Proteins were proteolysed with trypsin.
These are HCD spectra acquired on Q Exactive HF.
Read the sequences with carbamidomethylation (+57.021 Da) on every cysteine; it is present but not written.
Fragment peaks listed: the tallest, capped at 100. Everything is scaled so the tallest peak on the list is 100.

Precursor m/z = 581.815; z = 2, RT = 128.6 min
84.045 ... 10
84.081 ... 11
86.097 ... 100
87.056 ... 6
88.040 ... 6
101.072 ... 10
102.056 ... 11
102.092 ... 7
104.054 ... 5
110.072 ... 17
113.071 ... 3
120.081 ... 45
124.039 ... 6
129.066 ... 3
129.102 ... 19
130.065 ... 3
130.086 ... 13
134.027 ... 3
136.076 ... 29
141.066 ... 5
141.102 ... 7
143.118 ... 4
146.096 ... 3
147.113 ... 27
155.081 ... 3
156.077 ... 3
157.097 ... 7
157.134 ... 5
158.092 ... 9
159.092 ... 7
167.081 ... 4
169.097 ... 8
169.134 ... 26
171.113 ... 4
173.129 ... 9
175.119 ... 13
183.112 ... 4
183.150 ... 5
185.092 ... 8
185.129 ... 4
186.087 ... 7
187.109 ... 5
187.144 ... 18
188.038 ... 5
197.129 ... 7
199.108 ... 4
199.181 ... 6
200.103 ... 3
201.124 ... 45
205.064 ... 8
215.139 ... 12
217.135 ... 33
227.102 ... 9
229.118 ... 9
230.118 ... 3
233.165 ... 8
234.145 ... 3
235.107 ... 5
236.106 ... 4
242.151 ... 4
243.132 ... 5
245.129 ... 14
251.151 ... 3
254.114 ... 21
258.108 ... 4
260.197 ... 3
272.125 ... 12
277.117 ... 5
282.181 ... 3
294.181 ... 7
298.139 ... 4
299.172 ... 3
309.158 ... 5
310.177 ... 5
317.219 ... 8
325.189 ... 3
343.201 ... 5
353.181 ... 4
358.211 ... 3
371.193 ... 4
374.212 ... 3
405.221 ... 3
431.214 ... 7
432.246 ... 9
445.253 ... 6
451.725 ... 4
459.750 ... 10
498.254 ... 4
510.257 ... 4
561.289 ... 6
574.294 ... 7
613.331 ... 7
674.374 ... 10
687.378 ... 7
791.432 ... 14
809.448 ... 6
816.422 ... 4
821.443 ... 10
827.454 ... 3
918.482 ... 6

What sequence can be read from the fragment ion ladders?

The precursor, m/z 581.815 with charge state 2+, has neutral mass 1161.615 Da.

Start at 19.018 (water plus a proton) and follow the y series from the C-terminus:
y1 147.113: +128.095 = K
y2 260.197: +113.084 = L/I
y3 317.219: +57.022 = G
y4 432.246: +115.027 = maybe D
y5 561.289: +129.043 = E
y6 674.374: +113.085 = L/I
y7 821.443: +147.069 = F
Remaining mass between the last y ion and MH+: 341.18 = a stretch that the mass alone does not identify

So far the sequence reads <gap 341.18>FLE<gap 115.027>GLK, with masses in place of the unread parts. Leu and Ile weigh the same, so both are written L.

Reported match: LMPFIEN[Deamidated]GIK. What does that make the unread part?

LMP accounts for the 341.18 gap (calc. 341.177).
N[Deamidated] accounts for the 115.027 gap (calc. 115.027).
Whole peptide: calculated 1161.610 Da, measured 1161.615.

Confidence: near certain
Annotated peaks: imm E-H2O at 84.045 | imm K-NH3 at 84.081 | imm L/I at 86.097 | imm E at 102.056 | imm M at 104.054 | imm F at 120.081 | y1-H2O at 129.102 | y1-NH3 at 130.086 | y1 at 147.113 | a2 at 217.135 | b2 at 245.129 | y2 at 260.197 | y3 at 317.219 | int. PFI at 358.211 | y4 at 432.246 | y8²⁺ at 459.750 | y5 at 561.289 | y6 at 674.374 | y7 at 821.443